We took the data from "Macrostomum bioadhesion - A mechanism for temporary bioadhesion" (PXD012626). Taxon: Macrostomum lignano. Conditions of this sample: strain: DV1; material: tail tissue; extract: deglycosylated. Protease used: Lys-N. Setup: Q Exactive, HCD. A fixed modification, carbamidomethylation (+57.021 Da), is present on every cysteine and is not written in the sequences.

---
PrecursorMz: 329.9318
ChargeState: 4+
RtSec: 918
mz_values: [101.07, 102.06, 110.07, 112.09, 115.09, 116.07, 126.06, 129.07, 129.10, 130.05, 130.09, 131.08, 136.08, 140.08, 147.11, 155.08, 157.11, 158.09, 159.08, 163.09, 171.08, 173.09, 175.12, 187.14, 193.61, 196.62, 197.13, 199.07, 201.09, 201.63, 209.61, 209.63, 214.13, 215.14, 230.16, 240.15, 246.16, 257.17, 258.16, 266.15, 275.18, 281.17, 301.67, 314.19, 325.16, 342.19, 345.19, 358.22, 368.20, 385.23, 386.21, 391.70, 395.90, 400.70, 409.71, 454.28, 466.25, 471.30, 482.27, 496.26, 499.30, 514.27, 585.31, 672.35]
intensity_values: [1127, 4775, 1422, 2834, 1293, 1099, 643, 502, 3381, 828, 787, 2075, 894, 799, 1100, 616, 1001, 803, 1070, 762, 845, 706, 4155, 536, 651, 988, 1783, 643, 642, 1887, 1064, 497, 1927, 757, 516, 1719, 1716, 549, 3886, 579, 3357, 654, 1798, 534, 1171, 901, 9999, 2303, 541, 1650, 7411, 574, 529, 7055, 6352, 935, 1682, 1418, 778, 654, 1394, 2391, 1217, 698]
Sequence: RTQLESAERAR
Confidence in the match: almost certain
PTMs: none; Molecular formula: C52H93N21O19; Calculated monoisotopic mass: 1315.6957 Da; Bonds covered: 9 of 10; Order not fixed by the main ion series: R1-T2
Assigned peaks:
175.12 y1
246.16 y2
201.63 y3^2+
266.15 y4^2+
301.67 y5^2+
345.19 y6^2+
409.71 y7^2+
466.25 y8^2+
258.16 b2
386.21 b3
193.61 b3^2+
499.30 b4
157.11 y1-H2O
158.09 y1-NH3
385.23 y3-NH3
514.27 y4-NH3
585.31 y5-NH3
672.35 y6-NH3
400.70 y7-H2O^2+
240.15 b2-H2O
368.20 b3-H2O
482.27 b4-NH3
230.16 a2
358.22 a3
471.30 a4
131.08 internal SA-CO
159.08 internal SA
173.09 internal AE-CO
201.09 internal AE
101.07 Q immonium
102.06 E immonium
112.09 R-NH3 immonium